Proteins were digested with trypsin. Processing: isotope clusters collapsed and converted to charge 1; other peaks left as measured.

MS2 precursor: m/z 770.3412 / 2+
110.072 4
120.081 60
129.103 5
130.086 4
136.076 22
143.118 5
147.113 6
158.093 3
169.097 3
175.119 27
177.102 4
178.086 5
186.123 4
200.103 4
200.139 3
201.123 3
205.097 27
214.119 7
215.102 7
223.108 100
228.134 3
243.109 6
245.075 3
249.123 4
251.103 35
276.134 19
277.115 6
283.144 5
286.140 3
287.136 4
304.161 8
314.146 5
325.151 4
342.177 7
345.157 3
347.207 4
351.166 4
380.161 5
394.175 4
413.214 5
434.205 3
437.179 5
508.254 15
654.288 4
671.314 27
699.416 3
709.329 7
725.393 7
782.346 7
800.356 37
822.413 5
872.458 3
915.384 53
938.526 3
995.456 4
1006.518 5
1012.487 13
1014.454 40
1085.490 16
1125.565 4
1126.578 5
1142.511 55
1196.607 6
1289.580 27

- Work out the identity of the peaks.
  y1 +R	175.119
y2 +E	304.161
y4 +GF	508.254
y5 +Y	671.314
y6 +E	800.356
y7 +D	915.384
y8 +V	1014.454
y9 +A	1085.490
y10 +G	1142.511
y11 +F	1289.580
b2 +SY	251.103
y1-NH3	158.093
y2-NH3	287.136
y3-NH3	434.205
y5-NH3	654.288
y6-H2O	782.346
b3-H2O	380.161
b4-H2O	437.179
a2	223.108
internal FG-CO	177.102
internal FG	205.097
internal VD	215.102
internal GAV	228.134
internal DE	245.075
internal FGA	276.134
internal AVD	286.140
imm. F	120.081
imm. Y	136.076

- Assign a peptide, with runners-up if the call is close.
  1. SYFGAVDEYGFER [very high, 99%]

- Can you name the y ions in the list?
  y1, y2, y4, y5, y6, y7, y8, y9, y10 and y11.

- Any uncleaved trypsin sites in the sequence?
  No missed cleavages.

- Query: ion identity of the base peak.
  The peak at m/z 223.108 belongs to a2, i.e. the first 2 residues (SY), charge 1+, minus CO.

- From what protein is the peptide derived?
  Growth hormone-regulated TBC protein 1 (LOC118262725, A0A2H1V8G7, Spodoptera frugiperda), residues 4 to 16.